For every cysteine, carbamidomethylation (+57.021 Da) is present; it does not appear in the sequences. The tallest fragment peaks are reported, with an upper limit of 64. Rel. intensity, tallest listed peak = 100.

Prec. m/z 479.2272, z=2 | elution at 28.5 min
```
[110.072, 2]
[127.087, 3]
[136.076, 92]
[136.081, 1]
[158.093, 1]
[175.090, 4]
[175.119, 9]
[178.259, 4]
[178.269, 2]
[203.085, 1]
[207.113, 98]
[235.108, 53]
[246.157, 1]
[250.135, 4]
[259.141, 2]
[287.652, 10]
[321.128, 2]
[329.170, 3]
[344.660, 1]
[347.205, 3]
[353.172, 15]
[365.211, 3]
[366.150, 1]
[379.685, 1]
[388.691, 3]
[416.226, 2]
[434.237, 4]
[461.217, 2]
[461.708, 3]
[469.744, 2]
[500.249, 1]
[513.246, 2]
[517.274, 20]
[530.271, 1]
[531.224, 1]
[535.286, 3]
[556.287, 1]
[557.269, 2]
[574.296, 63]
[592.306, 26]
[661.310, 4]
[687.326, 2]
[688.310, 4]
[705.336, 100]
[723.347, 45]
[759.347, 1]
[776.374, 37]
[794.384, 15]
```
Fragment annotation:
175.119	y(1)
246.157	y(2)
347.205	y(3)
434.237	y(4)
535.286	y(5)
592.306	y(6)
723.347	y(7)
794.384	y(8)
235.108	b(2)
366.150	b(3)
158.093	y(1)-NH3
416.226	y(4)-H2O
517.274	y(5)-H2O
259.141	y(5)-H2O^2
574.296	y(6)-H2O
287.652	y(6)-H2O^2
705.336	y(7)-H2O
353.172	y(7)-H2O^2
776.374	y(8)-H2O
388.691	y(8)-H2O^2
207.113	a(2)
175.090	int(AM-CO)
203.085	int(AM)
136.076	immonium Y
Interpretation: YAMGTSTAR (confidence 99%)
Share of listed intensity explained: 92%
Backbone bonds with an ion: 8 of 8
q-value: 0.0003
Source protein: Pyruvate dehydrogenase E1 component subunit alpha (pdhA1, Q2K8W7)
Protein positions: 204-212
Precursor neutral mass: 956.440 Da
Order not fixed by the main ion series: none

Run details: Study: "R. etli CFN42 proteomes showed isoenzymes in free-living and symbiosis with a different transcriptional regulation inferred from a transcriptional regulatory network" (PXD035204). Species of origin: Rhizobium etli CFN 42. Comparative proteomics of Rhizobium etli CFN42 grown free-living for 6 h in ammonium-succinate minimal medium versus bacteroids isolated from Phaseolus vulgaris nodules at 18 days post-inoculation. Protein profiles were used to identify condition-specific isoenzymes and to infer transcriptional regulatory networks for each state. Cells lysed in urea/CHAPS, reduced, alkylated with IAA, ethanol-precipitated, lysines chemically acetylated, trypsin-digested, SDC removed; nano-LC-MS/MS on Orbitrap, MaxQuant label-free identification. Conditions of this sample: strain: CFN42; material: free-living cells; setting: free-living culture; time: 6 h growth; medium: minimal medium with ammonium chloride and succinate. Proteins were subjected to digestion with trypsin. Acquired on LTQ with HCD.